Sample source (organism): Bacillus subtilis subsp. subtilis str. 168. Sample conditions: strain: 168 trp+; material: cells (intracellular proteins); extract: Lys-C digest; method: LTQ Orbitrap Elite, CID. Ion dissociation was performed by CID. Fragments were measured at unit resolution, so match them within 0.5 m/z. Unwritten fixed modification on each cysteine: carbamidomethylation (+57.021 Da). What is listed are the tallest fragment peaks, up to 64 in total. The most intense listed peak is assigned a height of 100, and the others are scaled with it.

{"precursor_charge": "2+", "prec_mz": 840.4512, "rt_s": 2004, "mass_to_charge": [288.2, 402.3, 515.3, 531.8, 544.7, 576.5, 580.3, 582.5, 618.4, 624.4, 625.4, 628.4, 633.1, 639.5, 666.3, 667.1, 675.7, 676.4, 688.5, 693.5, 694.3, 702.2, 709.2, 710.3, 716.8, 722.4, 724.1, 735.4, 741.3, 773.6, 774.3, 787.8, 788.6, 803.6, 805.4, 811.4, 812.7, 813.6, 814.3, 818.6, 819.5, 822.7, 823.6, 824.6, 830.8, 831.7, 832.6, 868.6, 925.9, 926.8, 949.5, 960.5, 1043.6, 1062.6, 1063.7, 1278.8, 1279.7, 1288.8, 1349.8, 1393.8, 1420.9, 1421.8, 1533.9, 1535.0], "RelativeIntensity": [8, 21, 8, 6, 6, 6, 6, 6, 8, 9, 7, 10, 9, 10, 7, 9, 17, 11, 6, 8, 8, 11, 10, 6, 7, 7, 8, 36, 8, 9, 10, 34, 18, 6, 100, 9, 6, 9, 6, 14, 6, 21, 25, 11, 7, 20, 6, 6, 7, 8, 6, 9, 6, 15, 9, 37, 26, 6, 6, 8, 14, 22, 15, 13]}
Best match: SFQETTRVLTDAAIK
Probability: 99%
Modified residues: none
Chemical formula: C73H122N20O25
Precursor mass error: -0.7 ppm
Intensity explained: 29%
Taxon: Bacillus subtilis
Measured neutral mass: 1678.888 Da
Peptide ends: one end was not made by the enzyme
Residues whose order the peaks leave open: S1-T5, T6-V8
Ions assigned: y4 = 402.3, y6 = 618.4, y10(2+) = 544.7, b8 = 949.5, b9 = 1062.6, b10(2+) = 582.5, b11 = 1278.8, b12 = 1349.8, b12(2+) = 675.7, b13 = 1420.9, b14 = 1533.9, y8-H2O = 812.7, b5-NH3 = 576.5, a6 = 666.3, precursor-H2O(2+) = 831.7, b9 isotope = 1063.7, b11 isotope = 1279.7, b14 isotope = 1535.0